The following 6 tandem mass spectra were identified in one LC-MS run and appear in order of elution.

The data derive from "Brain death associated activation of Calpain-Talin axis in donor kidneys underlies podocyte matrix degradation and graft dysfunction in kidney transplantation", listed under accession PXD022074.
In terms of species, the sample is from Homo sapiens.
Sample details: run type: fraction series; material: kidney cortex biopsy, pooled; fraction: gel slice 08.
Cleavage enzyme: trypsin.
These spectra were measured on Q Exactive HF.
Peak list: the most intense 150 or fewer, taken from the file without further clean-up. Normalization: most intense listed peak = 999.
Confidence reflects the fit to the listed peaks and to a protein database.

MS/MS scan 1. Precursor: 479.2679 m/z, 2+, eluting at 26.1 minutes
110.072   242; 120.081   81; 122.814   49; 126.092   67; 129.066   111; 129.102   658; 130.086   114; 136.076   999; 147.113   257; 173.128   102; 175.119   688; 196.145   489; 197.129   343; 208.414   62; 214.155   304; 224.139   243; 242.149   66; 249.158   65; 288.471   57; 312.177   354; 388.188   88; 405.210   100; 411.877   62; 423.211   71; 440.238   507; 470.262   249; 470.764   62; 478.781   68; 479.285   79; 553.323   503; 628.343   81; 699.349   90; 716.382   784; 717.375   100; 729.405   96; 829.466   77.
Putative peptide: QLYLQHR
Conf.: 99%
Fragment assignments: 110.07 (immonium H) | 136.08 (immonium Y) | 175.12 (y1) | 214.16 (a2) | 224.14 (b2-H2O) | 242.15 (b2) | 312.18 (y2) | 388.19 (b3-NH3) | 405.21 (b3) | 423.21 (y3-NH3) | 440.24 (y3) | 470.26 (prec-H2O^2) | 470.76 (prec-H2O^2 isotope) | 553.32 (y4) | 628.34 (b5-H2O) | 699.35 (y5-NH3) | 716.38 (y5) | 829.47 (y6)

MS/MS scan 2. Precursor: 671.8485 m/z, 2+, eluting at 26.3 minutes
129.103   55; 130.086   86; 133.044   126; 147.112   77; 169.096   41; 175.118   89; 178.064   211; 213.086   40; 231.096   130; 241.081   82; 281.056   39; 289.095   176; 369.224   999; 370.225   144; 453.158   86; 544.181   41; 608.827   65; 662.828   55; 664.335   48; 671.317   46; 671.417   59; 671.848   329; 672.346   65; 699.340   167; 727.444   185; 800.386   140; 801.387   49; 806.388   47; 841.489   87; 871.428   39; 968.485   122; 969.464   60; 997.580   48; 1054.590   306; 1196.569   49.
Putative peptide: C(cam)QGGVNPVREVK
Conf.: 99%
Fragment assignments: 129.10 (y1-H2O) | 130.09 (y1-NH3) | 133.04 (a1) | 147.11 (y1) | 289.10 (b2) | 671.85 (prec^2) | 672.35 (prec^2 isotope) | 727.44 (y6) | 841.49 (y7) | 968.49 (b9) | 997.58 (y9) | 1054.59 (y10) | 1196.57 (b11)

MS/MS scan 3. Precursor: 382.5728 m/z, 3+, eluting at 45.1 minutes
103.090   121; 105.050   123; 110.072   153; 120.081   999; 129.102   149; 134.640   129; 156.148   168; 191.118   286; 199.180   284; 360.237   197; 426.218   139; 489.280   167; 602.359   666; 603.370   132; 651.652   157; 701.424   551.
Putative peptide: IIAFVLEGKR
Conf.: 90%
Fragment assignments: 120.08 (immonium F) | 199.18 (a2) | 360.24 (y3) | 489.28 (y4) | 602.36 (y5) | 701.42 (y6)

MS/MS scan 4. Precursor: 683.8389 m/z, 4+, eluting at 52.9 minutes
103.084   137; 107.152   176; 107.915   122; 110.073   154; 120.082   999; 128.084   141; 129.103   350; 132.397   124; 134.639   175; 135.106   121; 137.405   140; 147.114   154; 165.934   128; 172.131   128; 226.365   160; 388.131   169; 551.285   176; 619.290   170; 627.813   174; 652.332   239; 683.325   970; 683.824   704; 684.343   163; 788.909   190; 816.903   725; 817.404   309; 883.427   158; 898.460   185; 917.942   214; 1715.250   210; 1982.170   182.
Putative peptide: ITEEERHVQDQPLGMAFVTFQEK
Conf.: 90%
Fragment assignments: 110.07 (immonium H) | 120.08 (immonium F) | 129.10 (y1-H2O) | 147.11 (y1) | 551.29 (y4) | 619.29 (b10^2) | 652.33 (y5) | 816.90 (b14^2) | 817.40 (b14^2 isotope) | 898.46 (y7) | 917.94 (b16^2)

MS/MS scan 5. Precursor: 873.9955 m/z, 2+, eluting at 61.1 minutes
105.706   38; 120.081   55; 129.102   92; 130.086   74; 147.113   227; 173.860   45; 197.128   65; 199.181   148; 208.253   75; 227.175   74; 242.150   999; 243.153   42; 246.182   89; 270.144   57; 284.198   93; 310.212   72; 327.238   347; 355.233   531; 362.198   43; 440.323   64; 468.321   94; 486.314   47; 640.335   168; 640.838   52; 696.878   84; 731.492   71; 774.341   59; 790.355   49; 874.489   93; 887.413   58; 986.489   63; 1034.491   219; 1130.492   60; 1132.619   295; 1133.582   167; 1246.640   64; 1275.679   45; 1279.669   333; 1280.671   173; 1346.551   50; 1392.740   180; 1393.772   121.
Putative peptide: AGLILFGNDDKMLLVK
Conf.: 90%
Fragment assignments: 120.08 (immonium F) | 129.10 (y1-H2O) | 130.09 (y1-NH3) | 147.11 (y1) | 199.18 (int LI-CO) | 227.18 (int LI) | 242.15 (b3) | 243.15 (b3 isotope) | 246.18 (y2) | 284.20 (int GLI) | 327.24 (a4) | 355.23 (b4) | 440.32 (a5) | 468.32 (b5) | 486.31 (int KMLL) | 640.34 (y11^2) | 640.84 (y11^2 isotope) | 696.88 (y12^2) | 731.49 (y6) | 1132.62 (y10) | 1279.67 (y11) | 1280.67 (y11 isotope) | 1392.74 (y12)

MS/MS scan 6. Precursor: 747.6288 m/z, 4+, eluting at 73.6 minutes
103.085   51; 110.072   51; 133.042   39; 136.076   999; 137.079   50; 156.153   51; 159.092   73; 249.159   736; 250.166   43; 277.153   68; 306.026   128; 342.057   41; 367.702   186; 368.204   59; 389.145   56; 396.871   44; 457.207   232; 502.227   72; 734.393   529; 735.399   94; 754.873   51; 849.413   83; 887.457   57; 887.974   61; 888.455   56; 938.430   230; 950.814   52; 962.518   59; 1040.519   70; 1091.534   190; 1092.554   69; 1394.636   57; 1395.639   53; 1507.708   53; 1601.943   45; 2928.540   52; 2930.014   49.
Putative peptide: YLSDWILHGEPPFDLIELDPNRYGK
Conf.: 90%
Fragment assignments: 110.07 (immonium H) | 136.08 (immonium Y) | 137.08 (immonium Y isotope) | 159.09 (immonium W) | 249.16 (a2) | 277.15 (b2) | 367.70 (y6^2) | 368.20 (int PNR) | 389.15 (int SDW) | 457.21 (int PPFD) | 502.23 (int LSDW) | 734.39 (y6) | 735.40 (y6 isotope) | 849.41 (y7) | 887.46 (y15^2) | 962.52 (y8) | 1040.52 (y18-NH3^2) | 1091.53 (y9)